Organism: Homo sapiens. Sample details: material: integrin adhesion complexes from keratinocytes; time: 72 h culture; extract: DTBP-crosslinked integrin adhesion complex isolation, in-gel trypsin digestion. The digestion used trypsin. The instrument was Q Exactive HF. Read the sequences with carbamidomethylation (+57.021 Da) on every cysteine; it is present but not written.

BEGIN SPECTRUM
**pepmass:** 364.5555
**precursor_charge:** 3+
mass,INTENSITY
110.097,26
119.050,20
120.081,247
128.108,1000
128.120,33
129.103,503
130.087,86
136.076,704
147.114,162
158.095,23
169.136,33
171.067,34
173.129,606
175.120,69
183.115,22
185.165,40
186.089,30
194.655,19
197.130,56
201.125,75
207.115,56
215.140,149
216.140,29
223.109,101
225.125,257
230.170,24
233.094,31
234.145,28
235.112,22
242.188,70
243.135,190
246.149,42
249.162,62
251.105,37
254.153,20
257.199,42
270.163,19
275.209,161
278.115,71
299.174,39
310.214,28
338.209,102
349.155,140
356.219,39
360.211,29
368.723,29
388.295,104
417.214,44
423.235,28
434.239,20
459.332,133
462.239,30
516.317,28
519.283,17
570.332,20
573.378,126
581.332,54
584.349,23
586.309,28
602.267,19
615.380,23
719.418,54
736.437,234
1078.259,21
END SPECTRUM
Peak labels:
147.11	y1 +K
275.21	y2 +K
388.30	y3 +L
459.33	y4 +A
230.17	y4(2+)
573.38	y5 +N
736.44	y6 +Y
368.72	y6(2+)
246.15	y6(3+)
243.14	b2 +[+42.0106]-LS
356.22	b3 +I
519.28	b4 +Y
129.10	y1-18
130.09	y1-17
257.20	y2-18
719.42	y6-17
360.21	y6-17(2+)
225.13	b2-18
338.21	b3-18
128.11	a1
215.14	a2
158.10	internal NA-28
173.13	internal SI-28
183.12	internal SI-18
186.09	internal NA
201.13	internal SI
242.19	internal LK
278.12	internal YN
299.17	internal NAL
349.16	internal YNA
462.24	internal IYNA
136.08	imm. Y
Ranked matches: {"[+42.0106]-LSIYNALKK": "strong, 85%", "something unlisted": "very weak, 15%"}
Modified residues: acetylation on the N-terminus | Mass error: +5.5 ppm | Bond coverage: 7 of 8 | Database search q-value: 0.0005